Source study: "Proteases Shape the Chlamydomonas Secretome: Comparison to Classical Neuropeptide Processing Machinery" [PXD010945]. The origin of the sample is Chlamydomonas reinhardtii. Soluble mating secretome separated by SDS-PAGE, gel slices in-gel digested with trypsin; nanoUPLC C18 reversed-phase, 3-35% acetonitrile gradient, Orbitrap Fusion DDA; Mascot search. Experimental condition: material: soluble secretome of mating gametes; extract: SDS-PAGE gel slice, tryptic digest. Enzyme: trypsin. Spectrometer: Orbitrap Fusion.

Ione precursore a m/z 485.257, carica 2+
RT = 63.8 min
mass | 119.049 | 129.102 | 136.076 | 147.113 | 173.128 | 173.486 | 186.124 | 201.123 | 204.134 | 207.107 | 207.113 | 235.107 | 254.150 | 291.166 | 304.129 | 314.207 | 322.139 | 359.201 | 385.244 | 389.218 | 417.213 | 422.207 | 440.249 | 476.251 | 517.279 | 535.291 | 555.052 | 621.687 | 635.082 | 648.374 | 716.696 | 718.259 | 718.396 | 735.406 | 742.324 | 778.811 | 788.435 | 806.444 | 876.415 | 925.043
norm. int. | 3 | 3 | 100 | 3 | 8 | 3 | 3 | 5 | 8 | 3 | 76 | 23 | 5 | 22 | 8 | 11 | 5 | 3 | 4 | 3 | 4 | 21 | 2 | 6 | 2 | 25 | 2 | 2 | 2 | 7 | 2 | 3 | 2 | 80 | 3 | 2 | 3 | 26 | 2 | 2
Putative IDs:
  YASLLMSGK - confident, 99%
Elemental formula: C43H72N10O13S
Theoretical neutral mass: 968.5001 Da
Explained intensity: 91%
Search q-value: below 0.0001
Measured neutral mass: 968.499 Da
Stretches of unproven order: none
Explained peaks: 136.076: imm. Y, 735.406: y7, 207.113: a2, 806.444: y8, 535.291: y5, 235.107: b2, 291.166: y3, 422.207: y4, 314.207: int. SLL, 173.128: int. SL-CO, 204.134: y2, 304.129: b3-H2O, 648.374: y6, 476.251: parent-H2O++, 322.139: b3, 201.123: int. SL, 385.244: int. ASLL, 417.213: b4-H2O, 186.124: y2-H2O, 147.113: y1, 359.201: y7-H2O++, 788.435: y8-H2O, 129.102: y1-H2O, 517.279: y5-H2O